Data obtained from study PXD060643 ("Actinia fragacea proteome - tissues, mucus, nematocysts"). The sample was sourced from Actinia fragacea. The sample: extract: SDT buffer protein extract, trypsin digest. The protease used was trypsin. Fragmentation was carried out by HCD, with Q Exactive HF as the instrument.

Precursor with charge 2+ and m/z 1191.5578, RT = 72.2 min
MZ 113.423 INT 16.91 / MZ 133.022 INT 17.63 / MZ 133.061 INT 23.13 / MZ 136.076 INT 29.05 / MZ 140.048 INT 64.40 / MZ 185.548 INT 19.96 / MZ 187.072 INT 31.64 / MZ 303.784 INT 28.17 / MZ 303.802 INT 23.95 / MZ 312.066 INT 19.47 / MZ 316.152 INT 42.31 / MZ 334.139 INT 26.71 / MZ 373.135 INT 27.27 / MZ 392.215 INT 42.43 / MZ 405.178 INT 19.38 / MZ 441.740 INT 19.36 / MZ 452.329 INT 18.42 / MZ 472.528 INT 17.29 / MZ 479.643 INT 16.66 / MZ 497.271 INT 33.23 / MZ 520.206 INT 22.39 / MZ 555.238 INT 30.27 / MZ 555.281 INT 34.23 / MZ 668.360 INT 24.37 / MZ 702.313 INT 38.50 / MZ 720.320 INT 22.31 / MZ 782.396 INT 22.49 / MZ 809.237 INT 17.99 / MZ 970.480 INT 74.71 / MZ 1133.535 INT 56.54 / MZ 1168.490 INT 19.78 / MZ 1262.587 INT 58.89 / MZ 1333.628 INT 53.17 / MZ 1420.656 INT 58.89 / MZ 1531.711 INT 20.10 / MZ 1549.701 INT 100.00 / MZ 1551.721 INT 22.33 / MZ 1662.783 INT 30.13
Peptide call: SIDAGEFIESAEYSTNLYGTSK
Conf.: 99%
Modifications: none | Molecular formula: C104H156N24O40 | Precursor mass error: +4.2 ppm | Intensity explained: 66% | Bond coverage: 12 of 21 | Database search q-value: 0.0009 | Protein: guanylate kinase (LOC116288068, A0A6P8H575) | Stretches of unproven order: S1-D3, A4-F7, S14-T15, G19-K22
Explained peaks: {"392.22": "y4", "555.28": "y5", "668.36": "y6", "782.40": "y7", "970.48": "y9", "1133.54": "y10", "1262.59": "y11", "1333.63": "y12", "1420.66": "y13", "1549.70": "y14", "1662.78": "y15", "316.15": "b3", "720.32": "b7", "555.24": "b6-H2O", "702.31": "b7-H2O", "187.07": "internal-DA", "334.14": "internal-GEF", "373.14": "internal-DAGE", "405.18": "internal-AGEF", "136.08": "Y immonium"}